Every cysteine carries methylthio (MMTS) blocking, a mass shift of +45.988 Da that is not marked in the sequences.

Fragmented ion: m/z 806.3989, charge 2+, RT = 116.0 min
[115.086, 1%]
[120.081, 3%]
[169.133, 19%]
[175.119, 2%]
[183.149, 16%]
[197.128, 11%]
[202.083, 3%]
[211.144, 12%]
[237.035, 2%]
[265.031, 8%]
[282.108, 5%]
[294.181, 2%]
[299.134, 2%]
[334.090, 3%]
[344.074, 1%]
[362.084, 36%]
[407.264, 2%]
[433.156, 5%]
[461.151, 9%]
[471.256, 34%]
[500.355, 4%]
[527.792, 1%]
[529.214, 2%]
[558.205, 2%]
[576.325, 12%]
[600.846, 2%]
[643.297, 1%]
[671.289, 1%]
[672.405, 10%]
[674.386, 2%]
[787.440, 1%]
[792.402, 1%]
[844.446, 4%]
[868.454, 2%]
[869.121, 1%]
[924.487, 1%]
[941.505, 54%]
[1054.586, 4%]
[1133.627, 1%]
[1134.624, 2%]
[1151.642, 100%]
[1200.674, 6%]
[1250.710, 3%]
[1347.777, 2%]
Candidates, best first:
1. DCPVPLPGDGDLLVR (confidence 99%)
PTMs: only the fixed ones | Theoretical neutral mass: 1610.7796 Da | Precursor mass error: +2.2 ppm | Explained intensity: 92% | Source protein: 15-oxoprostaglandin 13-reductase (Ptgr3, D4A264) | Position in protein: 54-68 | Organism: Rattus norvegicus | Neutral mass: 1610.783 Da | Residues whose order the peaks leave open: D1-C2, G8-D9, G10-D11, L12-V14
Annotation:
[115.086, 1%] ?
[120.081, 3%] ?
[169.133, 19%] int PV-CO
[175.119, 2%] y_1
[183.149, 16%] int PL-CO
[197.128, 11%] int PV
[202.083, 3%] ?
[211.144, 12%] int PL
[237.035, 2%] a_2
[265.031, 8%] b_2
[282.108, 5%] ?
[294.181, 2%] int PVP
[299.134, 2%] ?
[334.090, 3%] a_3
[344.074, 1%] b_3-H2O
[362.084, 36%] b_3
[407.264, 2%] int PVPL
[433.156, 5%] a_4
[461.151, 9%] b_4
[471.256, 34%] y_9 2+
[500.355, 4%] y_4
[527.792, 1%] y_10 2+
[529.214, 2%] ?
[558.205, 2%] b_5
[576.325, 12%] y_11 2+
[600.846, 2%] ?
[643.297, 1%] a_6
[671.289, 1%] b_6
[672.405, 10%] y_6
[674.386, 2%] y_13 2+
[787.440, 1%] ?
[792.402, 1%] ?
[844.446, 4%] y_8
[868.454, 2%] ?
[869.121, 1%] ?
[924.487, 1%] y_9-NH3
[941.505, 54%] y_9
[1054.586, 4%] y_10
[1133.627, 1%] y_11-H2O
[1134.624, 2%] y_11-NH3
[1151.642, 100%] y_11
[1200.674, 6%] ?
[1250.710, 3%] y_12
[1347.777, 2%] ?

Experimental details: Sample organism: Rattus norvegicus. Enzyme: trypsin. Acquired on Orbitrap Exploris 480 with HCD.